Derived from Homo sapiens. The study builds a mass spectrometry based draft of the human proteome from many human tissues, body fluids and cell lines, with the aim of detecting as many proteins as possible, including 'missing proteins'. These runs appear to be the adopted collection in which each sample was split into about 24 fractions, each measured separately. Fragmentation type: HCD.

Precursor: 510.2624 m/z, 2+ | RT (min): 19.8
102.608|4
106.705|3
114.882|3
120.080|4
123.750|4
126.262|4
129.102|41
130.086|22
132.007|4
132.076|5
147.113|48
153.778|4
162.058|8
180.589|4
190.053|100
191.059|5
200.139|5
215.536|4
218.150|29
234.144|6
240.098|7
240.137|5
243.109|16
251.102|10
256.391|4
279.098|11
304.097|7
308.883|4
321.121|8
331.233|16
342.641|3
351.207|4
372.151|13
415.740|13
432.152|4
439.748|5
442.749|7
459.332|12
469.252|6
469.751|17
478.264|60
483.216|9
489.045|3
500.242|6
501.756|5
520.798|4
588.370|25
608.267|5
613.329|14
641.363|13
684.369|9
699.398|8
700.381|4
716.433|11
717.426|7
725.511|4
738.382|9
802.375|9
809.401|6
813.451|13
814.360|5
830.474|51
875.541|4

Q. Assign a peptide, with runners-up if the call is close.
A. (+42.01)-M(+15.99)NQEKLAK (99%)

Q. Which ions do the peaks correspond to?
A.
m/z 129.102: y1-H2O
m/z 130.086: y1-NH3
m/z 147.113: y1
m/z 162.058: a1
m/z 190.053: b1
m/z 191.059: b1 iso1
m/z 200.139: y2-H2O
m/z 218.150: y2
m/z 240.098: b2-CH4SO
m/z 243.109: int NQ
m/z 304.097: b2
m/z 331.233: y3
m/z 372.151: int NQE
m/z 415.740: y7 2+
m/z 432.152: b3
m/z 459.332: y4
m/z 478.264: precursor-CH4SO 2+
m/z 500.242: int NQEK
m/z 501.756: precursor-NH3 2+
m/z 588.370: y5
m/z 699.398: y6-NH3
m/z 716.433: y6
m/z 738.382: b6-CH4SO
m/z 802.375: b6
m/z 813.451: y7-NH3
m/z 830.474: y7